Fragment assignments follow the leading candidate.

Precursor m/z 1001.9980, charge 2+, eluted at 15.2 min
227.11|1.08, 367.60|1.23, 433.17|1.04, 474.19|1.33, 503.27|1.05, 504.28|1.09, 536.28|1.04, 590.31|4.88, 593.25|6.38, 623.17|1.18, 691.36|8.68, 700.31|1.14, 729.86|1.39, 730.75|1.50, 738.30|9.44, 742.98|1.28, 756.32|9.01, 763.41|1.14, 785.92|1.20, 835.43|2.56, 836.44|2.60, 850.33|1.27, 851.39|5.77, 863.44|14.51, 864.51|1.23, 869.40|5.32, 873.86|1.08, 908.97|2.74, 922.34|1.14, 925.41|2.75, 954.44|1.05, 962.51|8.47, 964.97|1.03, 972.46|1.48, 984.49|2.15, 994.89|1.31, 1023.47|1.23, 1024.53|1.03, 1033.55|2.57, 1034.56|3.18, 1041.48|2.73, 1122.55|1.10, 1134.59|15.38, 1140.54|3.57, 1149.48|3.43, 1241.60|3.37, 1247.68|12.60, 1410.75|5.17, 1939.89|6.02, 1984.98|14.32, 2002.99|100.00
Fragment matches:
y4 503.27
y5 590.31
y6 691.36
y8 863.44
y9 962.51
y10 1033.55
y11 1134.59
y12 1247.68
y13 1410.75
y16++ 835.43
y17++ 908.97
b6 593.25
b7 756.32
b8 869.40
b10 1041.48
b11 1140.54
b12 1241.60
y18-NH3++ 964.97
b5-H2O 474.19
b7-H2O 738.30
b8-H2O 851.39
b10-H2O 1023.47
b11-H2O 1122.55
prec 2002.99
y10 isotope 1034.56
Peptide call: GEFTGTYITAVTATSNEIK 99%
Formula: C88H139N21O32; Monoisotopic mass: 2001.9895 Da; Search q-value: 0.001; From protein: Avidin (AVD, P02701); Observed mass: 2001.981 Da; Residues the ladder does not order: G1-E2, T4-T6, N16-K19

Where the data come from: The sample was prepared from Homo sapiens. The proteins had been digested by trypsin. How were the spectra acquired? On timsTOF Pro, using CID.